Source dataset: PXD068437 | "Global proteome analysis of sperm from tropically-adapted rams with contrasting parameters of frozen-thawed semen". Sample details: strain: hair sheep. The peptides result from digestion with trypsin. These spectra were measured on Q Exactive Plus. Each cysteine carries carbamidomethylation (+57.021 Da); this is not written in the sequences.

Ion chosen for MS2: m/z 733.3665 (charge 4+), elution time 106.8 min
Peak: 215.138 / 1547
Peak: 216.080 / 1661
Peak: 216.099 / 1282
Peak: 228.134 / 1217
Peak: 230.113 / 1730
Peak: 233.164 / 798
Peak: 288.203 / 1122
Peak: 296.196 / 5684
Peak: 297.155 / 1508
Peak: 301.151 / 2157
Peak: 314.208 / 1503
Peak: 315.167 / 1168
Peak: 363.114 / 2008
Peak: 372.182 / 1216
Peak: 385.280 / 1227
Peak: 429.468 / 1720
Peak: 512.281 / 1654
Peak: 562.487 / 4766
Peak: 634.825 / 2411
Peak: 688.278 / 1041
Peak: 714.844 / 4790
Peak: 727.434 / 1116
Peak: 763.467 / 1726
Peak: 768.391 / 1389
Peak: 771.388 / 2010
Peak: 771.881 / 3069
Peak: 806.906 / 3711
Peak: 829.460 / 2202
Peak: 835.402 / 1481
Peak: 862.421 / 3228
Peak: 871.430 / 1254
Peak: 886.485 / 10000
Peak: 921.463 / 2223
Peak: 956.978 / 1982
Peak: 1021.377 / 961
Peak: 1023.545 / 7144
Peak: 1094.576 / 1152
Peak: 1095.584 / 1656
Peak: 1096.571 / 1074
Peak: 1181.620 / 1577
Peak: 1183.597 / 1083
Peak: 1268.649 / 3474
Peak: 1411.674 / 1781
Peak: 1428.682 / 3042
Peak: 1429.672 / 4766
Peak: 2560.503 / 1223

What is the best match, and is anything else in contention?
* LSLVQSVCMATQAICSSAHGGSFHLLR (0.99)

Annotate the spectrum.
ion	m/z
internal-QS	216.10
internal-VQ	228.13
internal-TQ	230.11
y2	288.20
b3-18	296.20
internal-VQS-18	297.16
internal-ATQ	301.15
b3	314.21
internal-VQS	315.17
internal-CMA	363.11
y9^2	512.28
y12^2	634.83
y13^2	714.84
b7	727.43
y14^2	771.39
y15^2	806.91
y7	829.46
y16-17^2	862.42
y8	886.49
y17^2	921.46
y18^2	956.98
y9	1023.55
y10	1094.58
y11	1181.62
y12	1268.65
y13-17	1411.67
y13	1428.68

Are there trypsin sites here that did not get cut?
No missed sites.

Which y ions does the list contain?
y2, y7, y8, y9, y10, y11, y12, y13, y14, y15, y17 and y18.

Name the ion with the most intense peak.
The m/z 886.485 peak is y8, meaning the last 8 residues (GGSFHLLR), charge 1+.